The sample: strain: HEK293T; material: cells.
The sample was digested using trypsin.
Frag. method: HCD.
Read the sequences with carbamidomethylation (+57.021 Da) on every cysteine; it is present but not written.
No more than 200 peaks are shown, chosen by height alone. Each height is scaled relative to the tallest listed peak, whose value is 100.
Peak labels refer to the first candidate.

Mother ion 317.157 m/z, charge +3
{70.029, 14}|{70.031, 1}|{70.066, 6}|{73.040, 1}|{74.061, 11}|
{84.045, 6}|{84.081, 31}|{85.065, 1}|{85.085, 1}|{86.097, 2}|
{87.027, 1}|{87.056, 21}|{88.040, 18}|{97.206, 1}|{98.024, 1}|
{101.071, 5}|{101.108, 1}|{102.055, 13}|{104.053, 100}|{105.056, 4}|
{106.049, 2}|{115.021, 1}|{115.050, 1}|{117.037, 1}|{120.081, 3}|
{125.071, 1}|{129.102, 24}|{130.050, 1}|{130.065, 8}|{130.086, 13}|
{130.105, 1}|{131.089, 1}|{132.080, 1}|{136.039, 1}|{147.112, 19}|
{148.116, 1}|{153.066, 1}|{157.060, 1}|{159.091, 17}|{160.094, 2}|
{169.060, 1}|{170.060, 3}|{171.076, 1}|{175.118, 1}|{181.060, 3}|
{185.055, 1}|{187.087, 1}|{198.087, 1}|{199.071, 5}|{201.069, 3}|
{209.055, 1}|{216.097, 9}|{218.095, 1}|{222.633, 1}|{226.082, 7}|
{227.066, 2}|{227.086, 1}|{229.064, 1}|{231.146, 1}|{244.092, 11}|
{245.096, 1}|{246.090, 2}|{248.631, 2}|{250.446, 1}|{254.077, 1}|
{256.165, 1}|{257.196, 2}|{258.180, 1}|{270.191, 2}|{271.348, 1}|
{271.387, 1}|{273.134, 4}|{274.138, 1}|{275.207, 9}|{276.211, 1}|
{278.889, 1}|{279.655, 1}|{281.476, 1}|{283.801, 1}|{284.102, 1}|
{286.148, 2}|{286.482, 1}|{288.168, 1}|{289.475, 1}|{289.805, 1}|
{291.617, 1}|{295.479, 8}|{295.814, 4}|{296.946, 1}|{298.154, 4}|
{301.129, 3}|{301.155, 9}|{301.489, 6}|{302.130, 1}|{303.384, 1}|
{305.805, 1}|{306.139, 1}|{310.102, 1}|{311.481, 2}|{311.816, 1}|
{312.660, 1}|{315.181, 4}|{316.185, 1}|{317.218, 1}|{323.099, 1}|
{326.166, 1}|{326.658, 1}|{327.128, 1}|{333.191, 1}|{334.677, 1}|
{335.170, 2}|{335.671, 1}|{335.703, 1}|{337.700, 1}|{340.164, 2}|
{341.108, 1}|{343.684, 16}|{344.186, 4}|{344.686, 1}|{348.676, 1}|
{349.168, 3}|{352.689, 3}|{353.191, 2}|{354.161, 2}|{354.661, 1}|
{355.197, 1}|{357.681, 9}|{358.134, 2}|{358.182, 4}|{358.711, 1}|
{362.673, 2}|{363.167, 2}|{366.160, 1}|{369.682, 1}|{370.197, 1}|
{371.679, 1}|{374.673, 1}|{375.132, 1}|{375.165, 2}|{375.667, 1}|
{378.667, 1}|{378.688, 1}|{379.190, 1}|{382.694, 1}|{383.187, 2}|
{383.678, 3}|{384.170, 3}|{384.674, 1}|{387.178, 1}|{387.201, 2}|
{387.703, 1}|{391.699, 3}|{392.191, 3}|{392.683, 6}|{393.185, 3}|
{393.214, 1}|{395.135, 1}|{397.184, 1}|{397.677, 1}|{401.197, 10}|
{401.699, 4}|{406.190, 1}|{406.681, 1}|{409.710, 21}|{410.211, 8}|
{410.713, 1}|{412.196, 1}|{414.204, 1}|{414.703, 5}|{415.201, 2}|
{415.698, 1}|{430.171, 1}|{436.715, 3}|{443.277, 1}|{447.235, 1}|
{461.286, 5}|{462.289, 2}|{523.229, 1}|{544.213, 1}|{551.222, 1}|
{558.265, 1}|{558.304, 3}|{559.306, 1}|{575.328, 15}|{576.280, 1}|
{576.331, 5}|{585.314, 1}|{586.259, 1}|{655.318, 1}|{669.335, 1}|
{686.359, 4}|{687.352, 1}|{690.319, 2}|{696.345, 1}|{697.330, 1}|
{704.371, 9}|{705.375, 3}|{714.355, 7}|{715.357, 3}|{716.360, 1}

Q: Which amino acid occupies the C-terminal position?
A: That is lysine (K).

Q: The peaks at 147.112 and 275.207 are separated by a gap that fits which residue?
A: A gap of 128.095 fits lysine (K), residue mass 128.095.

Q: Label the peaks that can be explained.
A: 147.112 -> y1 | 74.061 -> y1^2+ | 275.207 -> y2 | 461.286 -> y3 | 231.146 -> y3^2+ | 575.328 -> y4 | 288.168 -> y4^2+ | 704.371 -> y5 | 352.689 -> y5^2+ | 409.710 -> y6^2+ | 246.090 -> b2 | 375.132 -> b3 | 129.102 -> y1-H2O | 130.086 -> y1-NH3 | 257.196 -> y2-H2O | 258.180 -> y2-NH3 | 443.277 -> y3-H2O | 222.633 -> y3-NH3^2+ | 558.304 -> y4-NH3 | 279.655 -> y4-NH3^2+ | 686.359 -> y5-H2O | 343.684 -> y5-H2O^2+ | 401.197 -> y6-NH3^2+ | 229.064 -> b2-NH3 | 218.095 -> a2 | 311.481 -> prec-NH3^3+ | 216.097 -> NE-CO internal | 226.082 -> NE-H2O internal | 244.092 -> NE internal | 273.134 -> NW-CO internal | 301.129 -> NW internal | 315.181 -> WK internal | 358.134 -> NEN internal | 430.171 -> ENW internal | 544.213 -> NENW internal | 558.265 -> ENWK internal | 84.045 -> imm. E-H2O | 84.081 -> imm. K-NH3 | 87.056 -> imm. N | 101.108 -> imm. K | 102.055 -> imm. E | 104.053 -> imm. M | 159.091 -> imm. W | 85.085 -> imm. K-NH3 isotope | 105.056 -> imm. M isotope | 131.089 -> y1-NH3 isotope | 148.116 -> y1 isotope | 160.094 -> imm. W isotope | 227.086 -> NE-H2O internal isotope | 245.096 -> NE internal isotope | 274.138 -> NW-CO internal isotope | 276.211 -> y2 isotope | 302.130 -> NW internal isotope | 311.816 -> prec-NH3^3+ isotope | 316.185 -> WK internal isotope | 344.186 -> y5-H2O^2+ isotope | 344.686 -> y5-H2O^2+ 2nd isotope | 353.191 -> y5^2+ isotope | 401.699 -> y6-NH3^2+ isotope | 410.211 -> y6^2+ isotope | 410.713 -> y6^2+ 2nd isotope | 462.289 -> y3 isotope | 559.306 -> y4-NH3 isotope | 576.331 -> y4 isotope | 705.375 -> y5 isotope

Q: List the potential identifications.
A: MNENWKK (prob. 99%)

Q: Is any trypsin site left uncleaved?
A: 1 found, after K6.